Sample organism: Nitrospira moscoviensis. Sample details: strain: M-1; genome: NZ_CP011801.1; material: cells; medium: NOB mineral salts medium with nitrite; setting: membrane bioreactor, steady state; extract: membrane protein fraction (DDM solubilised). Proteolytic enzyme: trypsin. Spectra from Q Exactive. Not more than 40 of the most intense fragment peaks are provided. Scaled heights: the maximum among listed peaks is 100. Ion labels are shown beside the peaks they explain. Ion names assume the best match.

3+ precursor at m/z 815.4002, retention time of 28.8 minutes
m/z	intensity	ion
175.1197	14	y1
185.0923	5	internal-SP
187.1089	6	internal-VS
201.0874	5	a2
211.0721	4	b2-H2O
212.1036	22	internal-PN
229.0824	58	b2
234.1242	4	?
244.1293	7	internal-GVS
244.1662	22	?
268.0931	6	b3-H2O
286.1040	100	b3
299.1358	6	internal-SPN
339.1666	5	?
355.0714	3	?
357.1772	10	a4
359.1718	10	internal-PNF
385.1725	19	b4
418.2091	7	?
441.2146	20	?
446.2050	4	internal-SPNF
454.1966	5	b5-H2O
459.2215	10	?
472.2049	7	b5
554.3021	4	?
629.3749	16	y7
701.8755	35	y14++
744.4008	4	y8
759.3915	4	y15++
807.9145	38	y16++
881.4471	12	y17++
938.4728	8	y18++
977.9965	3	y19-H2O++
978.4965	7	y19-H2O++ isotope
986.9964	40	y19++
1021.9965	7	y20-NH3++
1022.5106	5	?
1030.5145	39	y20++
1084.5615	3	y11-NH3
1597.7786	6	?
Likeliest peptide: (+27.99)-EAGVSPNFPDTSLSNRDVAGGGLR
Reliability: fairly high
Modified residues: formylation on the N-terminus; Elemental formula: C102H162N32O38; Calculated mass: 2443.1728 Da; Error: +2.4 ppm; Explained intensity: 85%; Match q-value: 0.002